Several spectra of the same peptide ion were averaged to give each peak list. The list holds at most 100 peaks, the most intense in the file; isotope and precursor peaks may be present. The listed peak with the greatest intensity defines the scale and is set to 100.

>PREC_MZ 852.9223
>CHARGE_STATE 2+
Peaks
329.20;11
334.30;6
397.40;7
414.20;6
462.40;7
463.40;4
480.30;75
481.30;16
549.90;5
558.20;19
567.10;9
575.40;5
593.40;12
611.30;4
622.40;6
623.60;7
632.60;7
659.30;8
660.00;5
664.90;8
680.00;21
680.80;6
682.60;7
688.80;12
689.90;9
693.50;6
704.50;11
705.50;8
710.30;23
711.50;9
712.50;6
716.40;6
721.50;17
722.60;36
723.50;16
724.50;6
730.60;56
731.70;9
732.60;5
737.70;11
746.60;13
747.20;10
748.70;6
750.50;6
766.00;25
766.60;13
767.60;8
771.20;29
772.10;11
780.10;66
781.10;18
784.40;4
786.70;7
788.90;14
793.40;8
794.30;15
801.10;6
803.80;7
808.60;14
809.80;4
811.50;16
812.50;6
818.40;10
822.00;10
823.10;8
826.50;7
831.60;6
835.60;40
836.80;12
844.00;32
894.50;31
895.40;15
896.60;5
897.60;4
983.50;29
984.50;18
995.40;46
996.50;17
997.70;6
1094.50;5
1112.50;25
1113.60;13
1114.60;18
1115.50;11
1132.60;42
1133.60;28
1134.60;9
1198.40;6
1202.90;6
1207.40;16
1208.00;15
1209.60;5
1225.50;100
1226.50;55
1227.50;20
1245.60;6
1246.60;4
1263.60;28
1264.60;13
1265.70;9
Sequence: VNDIMHTGDEIPHVK
Assignment confidence: secure, 99%
Not ruled out: n/a
Formula: C73H117N21O24S
Theoretical neutral mass: 1703.8301 Da
Protein's organism: Escherichia coli
Fragment ions:
329.20  b3
414.20  a4
480.30  y4
481.30  y4 isotope
567.10  y10^2
575.40  y5-18
593.40  y5
710.30  b6
722.60  y6
723.50  y6 isotope
730.60  b13^2
746.60  y13^2
780.10  b14^2
793.40  b7-18
794.30  b7-17 or y14-18^2
811.50  b7
812.50  b7 isotope
844.00  precursor-18^2
894.50  y8
895.40  y8 isotope
983.50  b9
984.50  b9 isotope
995.40  y9
996.50  y9 isotope
1094.50  b10-18
1112.50  b10
1113.60  b10 isotope
1114.60  y10-18
1115.50  y10-18 isotope
1132.60  y10
1133.60  y10 isotope
1225.50  b11
1226.50  b11 isotope
1245.60  y11-18
1263.60  y11
1264.60  y11 isotope

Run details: The sample comes from Escherichia coli. Fragmented by CID. MS2 resolution: low (0.5 m/z tolerance).